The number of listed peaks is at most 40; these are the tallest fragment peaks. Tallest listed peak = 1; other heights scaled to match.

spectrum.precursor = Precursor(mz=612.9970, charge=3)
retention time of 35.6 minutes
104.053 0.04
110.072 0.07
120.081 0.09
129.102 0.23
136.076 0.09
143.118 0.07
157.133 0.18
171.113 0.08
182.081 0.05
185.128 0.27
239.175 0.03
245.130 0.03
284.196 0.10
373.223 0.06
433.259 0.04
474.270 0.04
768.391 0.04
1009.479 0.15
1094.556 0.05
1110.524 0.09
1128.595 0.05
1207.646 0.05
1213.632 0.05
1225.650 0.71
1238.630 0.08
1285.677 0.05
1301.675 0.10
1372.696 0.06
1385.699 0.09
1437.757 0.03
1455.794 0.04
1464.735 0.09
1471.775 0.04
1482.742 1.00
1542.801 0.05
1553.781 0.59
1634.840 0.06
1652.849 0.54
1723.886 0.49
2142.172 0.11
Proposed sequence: IAVAPFKTPKEKEESY 99%
Modifications: none
Molecular formula: C85H133N19O26
Calculated mass: 1835.9669 Da
Error: +1.2 ppm
Matched intensity: 70%
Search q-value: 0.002
Protein: Glutathione S-transferase A4 (Gsta4, P24472)
Precursor neutral mass: 1835.969 Da
Stretches of unproven order: P9-S15
Identified fragments:
104.053 0.04 (n/a)
110.072 0.07 (n/a)
120.081 0.09 (F immonium)
129.102 0.23 (n/a)
136.076 0.09 (Y immonium)
143.118 0.07 (internal-AV-CO)
157.133 0.18 (a2)
171.113 0.08 (internal-AV)
182.081 0.05 (y1)
185.128 0.27 (b2)
239.175 0.03 (n/a)
245.130 0.03 (internal-PF)
284.196 0.10 (b3)
373.223 0.06 (internal-PFK)
433.259 0.04 (n/a)
474.270 0.04 (internal-PFKT)
768.391 0.04 (y13-H2O++)
1009.479 0.15 (y8)
1094.556 0.05 (n/a)
1110.524 0.09 (y9)
1128.595 0.05 (n/a)
1207.646 0.05 (n/a)
1213.632 0.05 (n/a)
1225.650 0.71 (n/a)
1238.630 0.08 (y10)
1285.677 0.05 (n/a)
1301.675 0.10 (n/a)
1372.696 0.06 (n/a)
1385.699 0.09 (y11)
1437.757 0.03 (n/a)
1455.794 0.04 (n/a)
1464.735 0.09 (y12-H2O)
1471.775 0.04 (n/a)
1482.742 1.00 (y12)
1542.801 0.05 (n/a)
1553.781 0.59 (y13)
1634.840 0.06 (y14-H2O)
1652.849 0.54 (y14)
1723.886 0.49 (y15)
2142.172 0.11 (n/a)

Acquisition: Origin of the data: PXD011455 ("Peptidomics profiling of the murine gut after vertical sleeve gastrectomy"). The sample was obtained from Mus musculus. Conditions of this sample: extract: 80% acetonitrile supernatant, HLB solid phase extraction, reduced and alkylated peptides. Protease treatment was omitted before the peptides were measured. The instrument used was Q Exactive.